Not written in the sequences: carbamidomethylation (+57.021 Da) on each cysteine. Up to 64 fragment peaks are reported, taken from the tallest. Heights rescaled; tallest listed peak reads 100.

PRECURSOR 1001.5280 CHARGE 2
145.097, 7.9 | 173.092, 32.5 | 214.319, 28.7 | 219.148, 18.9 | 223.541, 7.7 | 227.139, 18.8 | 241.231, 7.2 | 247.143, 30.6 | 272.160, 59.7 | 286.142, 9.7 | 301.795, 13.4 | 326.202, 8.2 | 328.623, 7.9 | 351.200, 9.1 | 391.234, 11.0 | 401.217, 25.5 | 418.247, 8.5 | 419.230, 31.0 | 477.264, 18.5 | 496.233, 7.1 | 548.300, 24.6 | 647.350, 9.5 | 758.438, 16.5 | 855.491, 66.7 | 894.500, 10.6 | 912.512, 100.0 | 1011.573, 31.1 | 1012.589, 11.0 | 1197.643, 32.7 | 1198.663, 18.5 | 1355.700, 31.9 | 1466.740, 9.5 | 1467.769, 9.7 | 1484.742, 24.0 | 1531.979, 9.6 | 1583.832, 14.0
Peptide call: TAVFVEGTGEVGPPLAQTTK
Confidence: very high
Mods: none
Molecular formula: C89H144N22O30
Calculated mass: 2001.0419 Da
Precursor error: -0.2 ppm
Bonds covered: 12 of 19
Protein: BBSome complex member BBS1 (Bbs1, Q3V3N7)
Position in protein: 405-424
Taxon: Mus musculus
Order not shown by the fragments: T1-A2, G7-T8, G9-E10, P14-L15, Q17-K20
Peak annotations: 912.512 y9, 855.491 y8, 272.160 b3, 1197.643 y12, 173.092 b2, 1355.700 y14, 1011.573 y10, 419.230 b4, 247.143 VF internal, 401.217 b4-H2O, 548.300 y5, 1484.742 y15, 219.148 VF-CO internal, 477.264 y4, 758.438 y7, 1583.832 y16, 391.234 a4, 894.500 y9-H2O, 1466.740 y15-H2O, 647.350 b6, 351.200 VGPP internal, 145.097 a2

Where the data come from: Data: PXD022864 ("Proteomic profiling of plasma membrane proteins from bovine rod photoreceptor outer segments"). Species listed for the study: Bos taurus and Mus musculus. Proteins digested with trypsin/LysC on paramagnetic beads; retinal sections dissolved in SDS/Tris; C18 trap and HSS T3 column, 90 min gradient; Q Exactive HF DDA, positive mode. Experimental condition: material: retina serial section; section number: 2. The digest was prepared with trypsin. The instrument in this experiment was Q Exactive HF; ions were fragmented by HCD.